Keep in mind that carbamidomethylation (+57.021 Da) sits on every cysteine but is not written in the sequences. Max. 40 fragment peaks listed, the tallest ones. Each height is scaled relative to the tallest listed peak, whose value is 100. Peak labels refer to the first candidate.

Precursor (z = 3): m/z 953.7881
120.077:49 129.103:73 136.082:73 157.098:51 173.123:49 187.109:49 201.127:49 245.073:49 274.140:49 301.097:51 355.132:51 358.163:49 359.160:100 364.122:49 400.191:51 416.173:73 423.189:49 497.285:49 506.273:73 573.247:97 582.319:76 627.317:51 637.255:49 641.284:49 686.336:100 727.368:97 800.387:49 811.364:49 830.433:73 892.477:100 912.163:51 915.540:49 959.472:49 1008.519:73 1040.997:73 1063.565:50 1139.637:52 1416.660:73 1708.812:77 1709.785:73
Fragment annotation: 274.14 (y3), 201.13 (b2), 573.25 (b5), 686.34 (b6), 1416.66 (b13), 1708.81 (b15), 1041.00 (b18²⁺), 358.16 (internal EDI)
Ranking:
  SLQEDILKETSGDYEKIMMTLCGTP (strong, 90%)
Chemical formula: C121H199N29O44S3
Calculated mass: 2858.3388 Da
Matched intensity: 23%
Precursor neutral mass: 2858.342 Da

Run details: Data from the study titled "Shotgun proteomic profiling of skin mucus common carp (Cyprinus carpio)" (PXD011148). Organism: Cyprinus carpio. Conditions of this sample: material: skin mucus; treatment: Ichthyophthirius multifiliis exposure by cohabitation; time: 9 days post-exposure; group: exposed 9 days. Protein cleavage by trypsin. Instrument used: TripleTOF 5600.